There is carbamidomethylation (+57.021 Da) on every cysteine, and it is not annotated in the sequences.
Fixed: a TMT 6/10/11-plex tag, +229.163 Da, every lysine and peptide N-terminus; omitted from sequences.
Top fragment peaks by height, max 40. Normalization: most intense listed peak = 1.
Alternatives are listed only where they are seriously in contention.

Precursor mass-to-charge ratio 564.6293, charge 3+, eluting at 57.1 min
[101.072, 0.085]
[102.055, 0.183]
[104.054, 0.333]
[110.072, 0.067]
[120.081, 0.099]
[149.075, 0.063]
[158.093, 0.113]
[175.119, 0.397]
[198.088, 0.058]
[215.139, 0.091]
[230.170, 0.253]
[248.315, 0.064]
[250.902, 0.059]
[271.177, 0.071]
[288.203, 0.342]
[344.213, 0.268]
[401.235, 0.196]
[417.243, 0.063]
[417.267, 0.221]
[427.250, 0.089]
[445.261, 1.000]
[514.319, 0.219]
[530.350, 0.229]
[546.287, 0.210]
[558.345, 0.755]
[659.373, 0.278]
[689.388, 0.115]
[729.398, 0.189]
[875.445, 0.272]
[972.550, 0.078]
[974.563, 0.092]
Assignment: NTLMQSEIEELR
Confidence in the match: near certain
Modifications: only the fixed ones
Chemical formula: C68[13C]4H123N18[15N]O25S
Monoisotopic mass: 1690.8763 Da
Error: -6.0 ppm
Bond coverage: 10 of 11
Stretches of unproven order: S6-E7
Matched peaks:
* 445.261 = b2
* 558.345 = b3
* 175.119 = y1
* 288.203 = y2
* 104.054 = M immonium
* 659.373 = y5
* 875.445 = y7
* 344.213 = b1
* 230.170 = cleaved tag
* 530.350 = a3
* 417.267 = a2
* 546.287 = y4
* 102.055 = E immonium
* 689.388 = b4
* 158.093 = y1-NH3
* 215.139 = int(TL)
* 427.250 = b2-H2O
* 101.072 = Q immonium
* 271.177 = y2-NH3
* 417.243 = y3

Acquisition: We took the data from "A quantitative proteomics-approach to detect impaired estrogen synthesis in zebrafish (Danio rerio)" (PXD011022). In terms of species, the sample is from Danio rerio. Sample conditions: material: testis; time: 21 days exposure. Enzyme used for proteolysis: trypsin. The experiment used Q Exactive as its mass spectrometer.